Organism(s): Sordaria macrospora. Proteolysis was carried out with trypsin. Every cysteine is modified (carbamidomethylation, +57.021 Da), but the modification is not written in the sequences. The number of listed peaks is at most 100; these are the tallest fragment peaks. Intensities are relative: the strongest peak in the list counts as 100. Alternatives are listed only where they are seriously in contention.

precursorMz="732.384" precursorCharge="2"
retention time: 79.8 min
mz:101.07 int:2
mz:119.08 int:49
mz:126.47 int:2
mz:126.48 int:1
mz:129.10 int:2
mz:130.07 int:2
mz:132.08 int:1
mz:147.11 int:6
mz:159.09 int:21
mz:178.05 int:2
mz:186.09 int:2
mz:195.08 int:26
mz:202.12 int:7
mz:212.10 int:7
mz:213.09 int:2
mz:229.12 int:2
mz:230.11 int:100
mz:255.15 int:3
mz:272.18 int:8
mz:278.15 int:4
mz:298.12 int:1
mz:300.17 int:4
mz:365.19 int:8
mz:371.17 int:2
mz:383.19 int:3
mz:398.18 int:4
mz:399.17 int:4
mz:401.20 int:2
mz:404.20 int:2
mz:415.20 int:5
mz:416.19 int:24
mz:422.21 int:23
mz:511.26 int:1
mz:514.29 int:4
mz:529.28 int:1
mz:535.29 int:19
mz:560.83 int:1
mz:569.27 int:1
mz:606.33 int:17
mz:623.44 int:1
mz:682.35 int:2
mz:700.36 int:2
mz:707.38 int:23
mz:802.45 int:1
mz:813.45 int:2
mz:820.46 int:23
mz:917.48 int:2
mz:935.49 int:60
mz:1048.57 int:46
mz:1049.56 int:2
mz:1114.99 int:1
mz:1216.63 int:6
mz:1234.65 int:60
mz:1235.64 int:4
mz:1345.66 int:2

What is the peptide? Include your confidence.
TQWLDLTALGSMK
P(correct): 99%
Not ruled out: none in contention

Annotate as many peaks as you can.
230.11 is b2 | 935.49 is y9 | 1234.65 is y11 | 1048.57 is y10 | 416.19 is b3 | 820.46 is y8 | 707.38 is y7 | 422.21 is y4 | 159.09 is Imm-W | 535.29 is y5 | 606.33 is y6 | 272.18 is internal WL-CO | 365.19 is y3 | 202.12 is a2 | 212.10 is b2-H2O | 1216.63 is y11-H2O | 147.11 is y1 | 415.20 is internal WLD | 278.15 is y2 | 399.17 is b3-NH3 | 300.17 is internal WL | 401.20 is internal DLTA | 129.10 is y1-H2O | 404.20 is y4-H2O | 213.09 is b2-NH3 | 917.48 is y9-H2O | 101.07 is Imm-Q | 229.12 is internal LD | 529.28 is b4 | 802.45 is y8-H2O | 511.26 is b4-H2O